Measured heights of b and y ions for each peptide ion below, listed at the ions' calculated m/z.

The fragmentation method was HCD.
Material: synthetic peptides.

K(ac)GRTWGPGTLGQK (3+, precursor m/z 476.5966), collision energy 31
147.113 180 <y1>
228.134 50 <b2>
275.171 40 <y2>
332.193 290 <y3>
336.185 120 <b5++>
350.703 670 <y7++>
364.696 80 <b6++>
379.214 60 <y8++>
384.235 70 <b3>
413.222 10 <b7++>
441.733 50 <b8++>
445.277 190 <y4>
485.283 120 <b4>
492.257 50 <b9++>
546.325 150 <y5>
600.828 10 <y11++>
603.346 640 <y6>
629.339 240 <y12++>
671.362 240 <b5>
700.399 610 <y7>
728.384 1000 <b6>
757.420 260 <y8>
882.458 50 <b8>
983.506 40 <b9>

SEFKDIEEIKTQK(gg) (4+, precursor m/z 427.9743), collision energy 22
217.082 700 <b2>
261.156 160 <y1>
304.140 20 <b5++>
309.682 30 <y4++>
360.682 20 <b6++>
364.150 10 <b3>
366.224 110 <y5++>
389.214 30 <y2>
425.203 80 <b7++>
430.745 90 <y6++>
449.249 70 <y10+++>
489.724 30 <b8++>
490.262 70 <y3>
495.267 90 <y7++>
498.272 1000 <y11+++>
541.286 60 <y12+++>
607.272 190 <b5>
609.322 60 <y9++>
618.357 130 <y4>
673.370 70 <y10++>
720.356 180 <b6>
731.441 50 <y5>
849.399 50 <b7>
860.484 20 <y6>
978.441 30 <b8>
989.526 20 <y7>

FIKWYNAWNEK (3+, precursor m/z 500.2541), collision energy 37
147.113 410 <y1>
261.160 170 <b2>
276.155 430 <y2>
389.255 40 <b3>
390.198 1000 <y3>
575.334 220 <b4>
576.278 730 <y4>
619.801 110 <y9++>
647.315 540 <y5>
738.397 70 <b5>
761.358 290 <y6>
924.421 300 <y7>
1110.500 240 <y8>

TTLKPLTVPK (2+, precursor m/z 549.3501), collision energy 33
147.113 140 <y1>
203.103 140 <b2>
244.166 1000 <y2>
316.187 20 <b3>
327.713 20 <y6++>
343.234 50 <y3>
391.760 40 <y7++>
444.282 60 <y4>
448.302 20 <y8++>
498.826 40 <y9++>
541.334 10 <b5>
557.366 20 <y5>
654.419 440 <y6>
755.466 60 <b7>
782.513 110 <y7>
854.535 110 <b8>
895.598 70 <y8>

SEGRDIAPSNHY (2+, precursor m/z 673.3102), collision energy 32
217.082 30 <b2>
319.140 370 <y2>
413.706 10 <b8++>
430.204 40 <b4>
433.183 50 <y3>
457.222 10 <b9++>
514.244 10 <b10++>
520.215 30 <y4>
545.231 150 <b5>
565.273 120 <y10++>
582.773 210 <b11++>
617.268 220 <y5>
658.315 120 <b6>
688.305 70 <y6>
729.353 570 <b7>
801.389 20 <y7>
826.405 40 <b8>
913.437 140 <b9>
916.416 20 <y8>
1027.480 1000 <b10>
1129.538 10 <y10>
1164.539 10 <b11>

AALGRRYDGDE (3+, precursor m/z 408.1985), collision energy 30
143.081 170 <b2>
148.060 160 <y1>
452.243 280 <b8++>
480.754 50 <b9++>
484.215 90 <y8++>
538.268 1000 <b10++>
540.757 690 <y9++>
576.276 510 <y10++>

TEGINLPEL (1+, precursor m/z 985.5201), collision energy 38
132.102 40 <y1>
231.098 550 <b2>
261.145 120 <y2>
288.119 1000 <b3>
358.197 710 <y3>
401.203 160 <b4>
515.246 100 <b5>
628.330 80 <b6>

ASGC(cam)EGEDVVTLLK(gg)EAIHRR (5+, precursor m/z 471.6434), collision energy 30
159.076 70 <b2>
175.119 50 <y1>
216.098 10 <b3>
326.704 20 <y5++>
376.129 70 <b4>
379.560 30 <y8+++>
391.225 40 <y6++>
417.254 50 <y9+++>
450.937 70 <y10+++>
483.960 60 <y11+++>
505.171 50 <b5>
512.294 140 <y7++>
562.193 30 <b6>
568.836 350 <y8++>
625.378 370 <y9++>
652.400 20 <y5>
675.902 1000 <y10++>
691.235 10 <b7>
725.436 600 <y11++>
774.970 60 <y12++>
806.262 40 <b8>
832.484 70 <y13++>
905.331 10 <b9>

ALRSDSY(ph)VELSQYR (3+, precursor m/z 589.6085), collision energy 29
175.119 70 <y1>
333.682 60 <y5++>
338.182 130 <y2>
341.230 30 <b3>
437.179 230 <b7++>
447.738 10 <y7++>
466.241 180 <y3>
486.713 60 <b8++>
543.289 120 <b5>
551.234 50 <b9++>
553.273 1000 <y4>
630.321 130 <b6>
666.357 670 <y5>
791.849 40 <y12++>
795.400 560 <y6>
873.350 620 <b7>
894.468 100 <y7>
972.419 360 <b8>
1101.461 560 <b9>

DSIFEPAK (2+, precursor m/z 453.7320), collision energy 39
147.113 250 <y1>
203.066 100 <b2>
218.150 230 <y2>
315.203 1000 <y3>
444.245 50 <y4>
591.314 160 <y5>
704.398 30 <y6>

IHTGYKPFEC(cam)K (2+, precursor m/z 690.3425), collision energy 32
147.113 60 <y1>
251.150 1000 <b2>
307.143 310 <y2>
352.198 160 <b3>
409.219 20 <b4>
436.186 50 <y3>
537.274 10 <b9++>
565.271 70 <y9++>
572.283 40 <b5>
583.254 40 <y4>
617.290 50 <b10++>
633.800 360 <y10++>
680.307 730 <y5>
700.378 50 <b6>
808.402 100 <y6>
944.499 10 <b8>
971.466 40 <y7>
1028.487 260 <y8>
1073.542 50 <b9>
1129.535 580 <y9>
1233.572 20 <b10>

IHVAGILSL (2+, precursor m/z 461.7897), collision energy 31
110.071 160 <imm(H)>
132.102 730 <y1>
219.134 890 <y2>
251.150 360 <b2>
350.219 430 <b3>
421.256 120 <b4>
478.277 640 <b5>
591.361 1000 <b6>
704.445 250 <b7>
791.477 120 <b8>

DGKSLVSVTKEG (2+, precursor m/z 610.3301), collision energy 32
173.056 40 <b2>
205.082 90 <y2>
301.151 390 <b3>
333.177 800 <y3>
360.200 70 <y7++>
388.183 670 <b4>
434.225 800 <y4>
444.245 110 <b9++>
501.267 520 <b5>
508.293 50 <b10++>
524.306 200 <y10++>
533.293 180 <y5>
552.817 330 <y11++>
572.814 410 <b11++>
600.335 670 <b6>
620.325 1000 <y6>
687.367 280 <b7>
719.393 530 <y7>
786.436 310 <b8>
832.477 350 <y8>
887.483 330 <b9>
919.509 850 <y9>
1015.578 80 <b10>